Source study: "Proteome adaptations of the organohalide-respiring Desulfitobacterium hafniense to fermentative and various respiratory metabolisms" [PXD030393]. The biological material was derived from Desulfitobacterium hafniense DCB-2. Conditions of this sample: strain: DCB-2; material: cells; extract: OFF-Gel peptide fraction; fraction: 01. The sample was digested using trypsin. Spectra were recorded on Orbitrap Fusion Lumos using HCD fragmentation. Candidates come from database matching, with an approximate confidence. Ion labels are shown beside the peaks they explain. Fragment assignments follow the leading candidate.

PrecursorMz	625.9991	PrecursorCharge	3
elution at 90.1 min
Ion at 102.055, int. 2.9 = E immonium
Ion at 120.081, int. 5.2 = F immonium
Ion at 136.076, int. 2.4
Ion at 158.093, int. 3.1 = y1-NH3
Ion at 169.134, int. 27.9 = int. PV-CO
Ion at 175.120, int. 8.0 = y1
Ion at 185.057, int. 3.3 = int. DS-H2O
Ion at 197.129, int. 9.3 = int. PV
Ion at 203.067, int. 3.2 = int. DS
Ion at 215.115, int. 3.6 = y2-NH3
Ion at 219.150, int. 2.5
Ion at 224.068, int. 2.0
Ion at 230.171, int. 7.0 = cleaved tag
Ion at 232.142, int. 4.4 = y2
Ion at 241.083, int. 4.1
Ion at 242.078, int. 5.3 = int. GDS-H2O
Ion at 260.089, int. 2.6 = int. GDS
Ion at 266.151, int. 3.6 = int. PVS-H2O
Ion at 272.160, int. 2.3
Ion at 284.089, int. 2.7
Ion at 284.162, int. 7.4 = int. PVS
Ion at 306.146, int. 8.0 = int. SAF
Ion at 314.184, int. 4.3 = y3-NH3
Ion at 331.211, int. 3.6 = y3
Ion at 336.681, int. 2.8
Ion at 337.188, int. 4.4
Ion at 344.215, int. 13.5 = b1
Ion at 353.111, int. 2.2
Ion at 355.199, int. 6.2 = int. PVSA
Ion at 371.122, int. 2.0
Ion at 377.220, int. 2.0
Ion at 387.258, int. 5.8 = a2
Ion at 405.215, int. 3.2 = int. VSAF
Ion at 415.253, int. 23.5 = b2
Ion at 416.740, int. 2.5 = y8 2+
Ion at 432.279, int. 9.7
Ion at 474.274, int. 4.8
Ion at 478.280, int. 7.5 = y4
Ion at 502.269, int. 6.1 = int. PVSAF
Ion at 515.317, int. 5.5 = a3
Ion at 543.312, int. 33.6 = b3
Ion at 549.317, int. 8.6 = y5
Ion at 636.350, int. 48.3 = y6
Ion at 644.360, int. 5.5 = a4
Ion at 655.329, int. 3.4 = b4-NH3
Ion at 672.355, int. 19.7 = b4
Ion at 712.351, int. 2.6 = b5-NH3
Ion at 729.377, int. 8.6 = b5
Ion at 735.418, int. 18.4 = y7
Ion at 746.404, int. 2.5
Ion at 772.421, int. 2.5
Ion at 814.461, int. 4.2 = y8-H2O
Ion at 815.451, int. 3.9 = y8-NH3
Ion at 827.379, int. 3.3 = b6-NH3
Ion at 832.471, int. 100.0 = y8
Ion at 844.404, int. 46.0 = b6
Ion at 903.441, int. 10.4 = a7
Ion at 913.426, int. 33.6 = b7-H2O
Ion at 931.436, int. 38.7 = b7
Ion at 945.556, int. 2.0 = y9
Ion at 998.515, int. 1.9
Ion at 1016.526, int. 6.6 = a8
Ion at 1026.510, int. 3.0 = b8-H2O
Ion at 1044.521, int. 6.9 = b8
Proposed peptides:
1. [TMT6plex]-NAQEGDSLPVSAFVGR | 0.99
Modifications: a TMT 6/10/11-plex tag on the N-terminus
Mass error: +3.5 ppm
Matched intensity: 92%
Cleavages seen: 15 of 15
Source protein: Pyruvate:ferredoxin oxidoreductase (Dhaf_0054, B8FY18)
Position in protein: 647-662
Measured neutral mass: 1874.975 Da
Peptide ends: one end was not made by the enzyme